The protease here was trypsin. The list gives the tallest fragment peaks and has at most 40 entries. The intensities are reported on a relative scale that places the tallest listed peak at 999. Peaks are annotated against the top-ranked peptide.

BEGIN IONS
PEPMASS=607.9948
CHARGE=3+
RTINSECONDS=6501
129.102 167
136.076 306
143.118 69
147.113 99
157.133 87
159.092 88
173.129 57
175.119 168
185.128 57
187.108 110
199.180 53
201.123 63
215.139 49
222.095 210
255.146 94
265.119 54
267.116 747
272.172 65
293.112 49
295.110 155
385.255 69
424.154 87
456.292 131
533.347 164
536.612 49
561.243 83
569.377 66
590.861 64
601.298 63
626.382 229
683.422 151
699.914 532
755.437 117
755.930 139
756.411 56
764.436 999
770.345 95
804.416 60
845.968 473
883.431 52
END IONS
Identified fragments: 175.119 = y1, 272.172 = y2, 385.255 = y3, 456.292 = y4, 569.377 = y5, 683.422 = y6, 533.347 = y9++, 590.861 = y10++, 626.382 = y11++, 699.914 = y12++, 764.436 = y13++, 845.968 = y14++, 295.110 = b2, 424.154 = b3, 255.146 = y2-NH3, 755.437 = y13-H2O++, 755.930 = y13-NH3++, 267.116 = a2, 157.133 = int. LA-CO, 185.128 = int. LA, 265.119 = int. YE-CO, 293.112 = int. YE, 136.076 = imm. Y
Proposed sequence: MYEFADRLINLALPR
Reliability: confident
Molecular formula: C83H132N22O22S; Monoisotopic mass: 1820.9607 Da; Precursor mass error: +1.0 ppm; Matched intensity: 78%; Backbone bonds with an ion: 12 of 14; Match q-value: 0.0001; Measured neutral mass: 1820.963 Da; Order not shown by the fragments: R7-I9